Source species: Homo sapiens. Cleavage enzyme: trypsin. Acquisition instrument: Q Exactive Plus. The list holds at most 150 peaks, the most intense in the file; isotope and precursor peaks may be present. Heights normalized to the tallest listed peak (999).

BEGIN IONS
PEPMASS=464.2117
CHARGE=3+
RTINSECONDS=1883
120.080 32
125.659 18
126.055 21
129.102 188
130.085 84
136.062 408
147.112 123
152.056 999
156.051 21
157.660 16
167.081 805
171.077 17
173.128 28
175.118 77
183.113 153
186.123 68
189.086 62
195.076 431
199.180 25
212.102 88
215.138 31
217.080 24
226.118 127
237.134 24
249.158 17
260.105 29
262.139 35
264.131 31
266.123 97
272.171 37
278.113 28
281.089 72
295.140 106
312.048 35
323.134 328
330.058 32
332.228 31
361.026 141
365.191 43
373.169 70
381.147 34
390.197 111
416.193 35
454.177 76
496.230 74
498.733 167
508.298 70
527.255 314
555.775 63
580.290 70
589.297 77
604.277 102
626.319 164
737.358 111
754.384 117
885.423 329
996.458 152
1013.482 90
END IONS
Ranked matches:
#1 LS(ph)PQMQVHQDK - firm
PTMs: phosphorylation on S2
Calculated monoisotopic mass: 1389.6112 Da
Error: +1.5 ppm
Matched intensity: 35%
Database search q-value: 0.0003
From protein: Nucleosome-remodeling factor subunit BPTF (BPTF, Q12830)
Residues: 2369-2379
Measured neutral mass: 1389.613 Da
Order not fixed by the main ion series: L1-S2
Peak assignments:
y7 885.423
y4 527.255
y1-H2O 129.102
y8-NH3^2 498.733
y5 626.319
b2-H3PO4 183.113
y8-NH3 996.458
y1 147.112
y6 754.384
y6-NH3 737.358
y3 390.197
y8 1013.482
y1-NH3 130.085
int MQVH 496.230
b2 281.089
y3-NH3 373.169
y9^2 555.775
int QVH 365.191
y2 262.139
y4^2 264.131